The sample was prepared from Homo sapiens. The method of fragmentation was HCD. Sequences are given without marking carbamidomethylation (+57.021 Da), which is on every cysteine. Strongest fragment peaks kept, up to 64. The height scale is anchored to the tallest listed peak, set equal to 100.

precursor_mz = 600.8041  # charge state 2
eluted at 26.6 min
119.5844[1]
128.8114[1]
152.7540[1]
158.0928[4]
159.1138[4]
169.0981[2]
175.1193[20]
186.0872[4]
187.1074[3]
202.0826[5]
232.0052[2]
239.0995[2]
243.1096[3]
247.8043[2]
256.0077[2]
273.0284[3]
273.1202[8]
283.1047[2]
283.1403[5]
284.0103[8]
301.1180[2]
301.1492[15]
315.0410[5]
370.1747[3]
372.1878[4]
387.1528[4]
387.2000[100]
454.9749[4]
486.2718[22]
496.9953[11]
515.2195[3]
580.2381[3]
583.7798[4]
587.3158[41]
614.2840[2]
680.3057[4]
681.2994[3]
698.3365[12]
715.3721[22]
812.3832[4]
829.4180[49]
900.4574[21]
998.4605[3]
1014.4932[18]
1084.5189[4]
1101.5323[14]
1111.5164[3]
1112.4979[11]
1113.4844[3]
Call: VSNANQTVPDR
Match confidence: 99%
Next best: -
Modifications: none | Calculated monoisotopic mass: 1199.5895 Da | Intensity explained: 82% | Backbone bonds with an ion: 9 of 10 | Species: Homo sapiens | Measured neutral mass: 1199.594 Da | Residues the ladder does not order: P9-D10
Fragment ions: 158.0928 [y_1-17], 159.1138 [a_2], 169.0981 [b_2-18], 175.1193 [y_1], 186.0872 [int. NA], 187.1074 [b_2], 202.0826 [int. SN], 243.1096 [int. NQ], 273.1202 [y_2-17], 283.1403 [b_3-18], 301.1492 [b_3], 370.1747 [y_3-17], 372.1878 [b_4], 387.2000 [y_3], 486.2718 [y_4], 587.3158 [y_5], 614.2840 [b_6], 698.3365 [y_6-17], 715.3721 [y_6], 812.3832 [y_7-17], 829.4180 [y_7], 900.4574 [y_8], 1014.4932 [y_9], 1084.5189 [y_10-17], 1101.5323 [y_10]